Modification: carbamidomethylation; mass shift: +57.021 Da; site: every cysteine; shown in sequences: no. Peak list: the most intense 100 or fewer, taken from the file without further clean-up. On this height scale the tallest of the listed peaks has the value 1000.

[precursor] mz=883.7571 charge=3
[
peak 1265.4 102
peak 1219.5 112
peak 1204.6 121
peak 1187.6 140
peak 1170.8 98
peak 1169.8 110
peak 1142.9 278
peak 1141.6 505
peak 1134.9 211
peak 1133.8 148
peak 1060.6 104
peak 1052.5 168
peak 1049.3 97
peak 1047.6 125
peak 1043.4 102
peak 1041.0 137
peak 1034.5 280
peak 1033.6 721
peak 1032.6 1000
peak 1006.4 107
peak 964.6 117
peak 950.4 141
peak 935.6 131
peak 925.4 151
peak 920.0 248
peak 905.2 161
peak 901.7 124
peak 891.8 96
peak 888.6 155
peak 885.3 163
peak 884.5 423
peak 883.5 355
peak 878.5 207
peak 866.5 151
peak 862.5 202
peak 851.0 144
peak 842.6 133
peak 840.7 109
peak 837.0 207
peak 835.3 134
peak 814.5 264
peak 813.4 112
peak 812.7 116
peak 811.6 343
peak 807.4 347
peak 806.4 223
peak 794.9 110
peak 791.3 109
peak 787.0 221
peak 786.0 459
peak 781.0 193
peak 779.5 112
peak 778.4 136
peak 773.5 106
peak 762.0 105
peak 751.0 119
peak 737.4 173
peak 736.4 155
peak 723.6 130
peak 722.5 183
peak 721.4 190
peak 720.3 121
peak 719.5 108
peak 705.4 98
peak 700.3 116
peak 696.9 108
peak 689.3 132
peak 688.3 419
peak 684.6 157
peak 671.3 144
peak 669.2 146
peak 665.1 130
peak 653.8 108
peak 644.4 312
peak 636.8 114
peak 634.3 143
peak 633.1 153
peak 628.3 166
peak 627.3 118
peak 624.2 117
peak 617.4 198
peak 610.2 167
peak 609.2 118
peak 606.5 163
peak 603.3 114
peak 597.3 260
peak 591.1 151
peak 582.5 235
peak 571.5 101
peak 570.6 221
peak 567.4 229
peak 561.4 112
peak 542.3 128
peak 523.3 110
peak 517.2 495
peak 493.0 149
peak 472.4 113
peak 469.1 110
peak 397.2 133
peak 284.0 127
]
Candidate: AEPWLSQPASGSAYATPGAYGDIRPS
Conf.: 99%
Calculated monoisotopic mass: 2648.2507 Da
Error: -0.5 ppm
Intensity explained: 20%
Bond coverage: 10 of 25
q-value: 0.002
From protein: LEM domain-containing protein 2 (LEMD2, Q8NC56)
Precursor neutral mass: 2648.249 Da
Termini: one end was not made by the enzyme
Order not shown by the fragments: A1-L5, S6-A9, S10-A13, A15-T16, G21-D22, I23-S26
Assigned peaks: y(4) = 472.4 | b(5) = 597.3 | y(6)-NH3 = 627.3 | y(6) = 644.4 | y(13) 2+ = 684.6 | y(7) = 807.4 | y(17) 2+ = 835.3 | y(8) = 878.5 | y(9) = 935.6 | y(10) = 1032.6 | y(10) M+1 = 1033.6 | y(12)-NH3 = 1187.6 | y(12) = 1204.6

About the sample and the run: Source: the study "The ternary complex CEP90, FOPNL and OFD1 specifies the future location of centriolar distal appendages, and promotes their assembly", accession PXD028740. Origin (species): Homo sapiens. Experimental condition: strain: HEK293 Flp-In T-REx; material: centrosome-nucleus complexes; extract: streptavidin pull-down (BioID). Digestion protease: trypsin. The mass spectrometer used was Orbitrap Fusion, with CID as the fragmentation method. MS2 resolution: low (0.5 m/z tolerance).